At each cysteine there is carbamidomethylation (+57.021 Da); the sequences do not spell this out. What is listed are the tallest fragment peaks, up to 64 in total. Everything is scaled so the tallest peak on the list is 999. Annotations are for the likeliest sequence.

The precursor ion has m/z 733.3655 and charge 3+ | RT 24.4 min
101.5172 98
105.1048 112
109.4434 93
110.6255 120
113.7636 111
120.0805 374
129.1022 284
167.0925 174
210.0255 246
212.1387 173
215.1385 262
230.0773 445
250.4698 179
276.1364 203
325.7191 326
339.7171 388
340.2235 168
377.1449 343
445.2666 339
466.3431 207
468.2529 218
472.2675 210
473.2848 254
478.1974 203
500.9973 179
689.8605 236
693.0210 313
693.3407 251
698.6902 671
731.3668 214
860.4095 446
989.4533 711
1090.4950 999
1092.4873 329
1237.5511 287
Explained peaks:
| m/z | ion |
|---|---|
| 473.2848 | y4 |
| 731.3668 | y6 |
| 860.4095 | y7 |
| 989.4533 | y8 |
| 1090.4950 | y9 |
| 1237.5511 | y10 |
| 212.1387 | b2-18 |
| 377.1449 | NDF internal |
| 120.0805 | immonium F |
Peptide call: KTFNIKNDFTEEEEAQVR
Confidence in the match: 90%
Alternative assignments: none close
Mods: none; Molecular formula: C95H148N26O34; Mass error: +4.3 ppm; Explained intensity: 37%; Cleavages seen: 6 of 17; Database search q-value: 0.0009; Neutral mass: 2197.075 Da

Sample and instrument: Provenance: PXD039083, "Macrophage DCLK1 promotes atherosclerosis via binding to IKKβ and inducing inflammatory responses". The sample was obtained from Homo sapiens. Conditions of this sample: strain: HEK293T; material: cell lysate immunoprecipitate; genotype: Flag-DCLK1 overexpression; extract: co-immunoprecipitation. The enzyme used for digestion was trypsin. Note that the data were acquired on Q Exactive Plus with HCD fragmentation.